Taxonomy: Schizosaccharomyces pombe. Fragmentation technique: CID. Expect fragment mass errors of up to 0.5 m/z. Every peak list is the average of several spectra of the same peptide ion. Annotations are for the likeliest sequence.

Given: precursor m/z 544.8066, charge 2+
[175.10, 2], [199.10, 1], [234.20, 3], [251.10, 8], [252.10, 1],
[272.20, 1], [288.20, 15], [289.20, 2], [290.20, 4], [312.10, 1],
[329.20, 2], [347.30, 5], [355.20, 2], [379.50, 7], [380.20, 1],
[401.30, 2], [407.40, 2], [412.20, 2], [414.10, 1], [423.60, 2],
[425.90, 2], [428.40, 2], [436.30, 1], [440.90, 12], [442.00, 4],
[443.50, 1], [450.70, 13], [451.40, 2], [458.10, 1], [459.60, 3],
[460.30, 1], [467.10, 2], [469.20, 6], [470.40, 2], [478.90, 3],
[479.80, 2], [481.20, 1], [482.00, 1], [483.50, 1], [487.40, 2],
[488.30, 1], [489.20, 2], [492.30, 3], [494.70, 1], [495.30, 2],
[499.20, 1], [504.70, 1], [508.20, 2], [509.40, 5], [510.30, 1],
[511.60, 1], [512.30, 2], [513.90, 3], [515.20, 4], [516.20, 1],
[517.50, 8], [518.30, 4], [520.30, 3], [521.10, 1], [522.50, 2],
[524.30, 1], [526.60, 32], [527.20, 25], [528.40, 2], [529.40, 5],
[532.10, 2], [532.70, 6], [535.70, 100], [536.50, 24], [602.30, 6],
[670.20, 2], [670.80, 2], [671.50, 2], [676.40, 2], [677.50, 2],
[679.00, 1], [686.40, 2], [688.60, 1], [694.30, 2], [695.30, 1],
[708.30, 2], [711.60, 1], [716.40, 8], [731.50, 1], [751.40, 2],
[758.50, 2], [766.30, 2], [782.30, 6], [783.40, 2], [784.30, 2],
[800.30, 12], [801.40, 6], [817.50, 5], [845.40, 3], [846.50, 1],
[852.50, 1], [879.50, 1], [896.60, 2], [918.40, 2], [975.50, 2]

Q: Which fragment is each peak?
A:
y2 +LR 288.20
y4 +NL 515.20
y5 +S 602.30
y6 +N 716.40
y7 +T 817.50
y9 +GT 975.50
b8 801.40
y7-NH3 800.30
y8-H2O^2 450.70
b4-H2O 355.20
b5-H2O 469.20
prec-H2O^2 535.70
b5-H2O M+1 470.40
y4 M+1 516.20

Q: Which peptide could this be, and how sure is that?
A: IGTTNSNLLR
Match probability: 99%
Lower-ranked matches: none found

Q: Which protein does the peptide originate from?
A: E3 ubiquitin-protein ligase hel2 (SPCC1223.01, Q76PD2), residues 590 to 599.

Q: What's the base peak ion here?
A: The ion observed at m/z 535.70 is prec-H2O^2. It represents the whole peptide after loss of water.